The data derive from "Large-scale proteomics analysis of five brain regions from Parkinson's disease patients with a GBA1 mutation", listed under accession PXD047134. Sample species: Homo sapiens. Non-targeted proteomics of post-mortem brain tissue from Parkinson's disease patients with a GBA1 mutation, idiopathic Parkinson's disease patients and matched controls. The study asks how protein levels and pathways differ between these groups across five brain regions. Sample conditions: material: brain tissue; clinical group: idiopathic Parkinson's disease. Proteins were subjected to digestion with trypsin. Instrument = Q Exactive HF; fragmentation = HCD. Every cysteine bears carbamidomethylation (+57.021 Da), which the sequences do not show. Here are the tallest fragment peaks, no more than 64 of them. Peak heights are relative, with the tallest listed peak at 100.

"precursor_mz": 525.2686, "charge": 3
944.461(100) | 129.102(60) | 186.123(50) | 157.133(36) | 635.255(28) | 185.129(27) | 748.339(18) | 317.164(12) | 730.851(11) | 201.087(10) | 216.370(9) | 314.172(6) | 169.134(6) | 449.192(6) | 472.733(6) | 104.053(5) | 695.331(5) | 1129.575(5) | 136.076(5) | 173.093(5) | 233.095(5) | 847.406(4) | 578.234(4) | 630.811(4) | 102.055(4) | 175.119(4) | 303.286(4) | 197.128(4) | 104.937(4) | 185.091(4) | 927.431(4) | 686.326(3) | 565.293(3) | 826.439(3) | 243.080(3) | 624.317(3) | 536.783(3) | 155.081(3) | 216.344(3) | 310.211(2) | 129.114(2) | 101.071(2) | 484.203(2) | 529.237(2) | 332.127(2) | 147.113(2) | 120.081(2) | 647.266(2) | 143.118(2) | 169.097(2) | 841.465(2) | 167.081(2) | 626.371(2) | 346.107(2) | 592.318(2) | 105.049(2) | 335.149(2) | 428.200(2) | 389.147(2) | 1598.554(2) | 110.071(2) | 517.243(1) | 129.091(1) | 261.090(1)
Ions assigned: {"175.119": "y1+", "335.149": "y2+", "449.192": "y3+", "578.234": "y4+", "635.255": "y5+", "748.339": "y6+", "847.406": "y7+", "944.461": "y8+", "472.733": "y8++", "536.783": "y9++", "1129.575": "y10+", "565.293": "y10++", "630.811": "y11++", "695.331": "y12++", "730.851": "y13++", "185.129": "b2+", "314.172": "b3+", "927.431": "y8-NH3+", "686.326": "y12-H2O++", "157.133": "a2+", "169.134": "internal PV-CO", "173.093": "internal AE-CO", "186.123": "internal GK", "197.128": "internal PV", "201.087": "internal AE", "233.095": "internal EM-CO", "243.080": "internal EM-H2O", "261.090": "internal EM", "310.211": "internal PVL", "317.164": "internal MGK", "332.127": "internal AEM", "389.147": "internal AEMG", "102.055": "E immonium", "104.053": "M immonium", "129.114": "R immonium"}
What it could be: {"IAEMGKPVLGENCR": "99%"}
Chemical formula: C65H112N20O21S2
Theoretical neutral mass: 1572.7752 Da
Mass error: +5.5 ppm
Protein's organism: Homo sapiens
Neutral mass: 1572.784 Da
Residues whose order the peaks leave open: none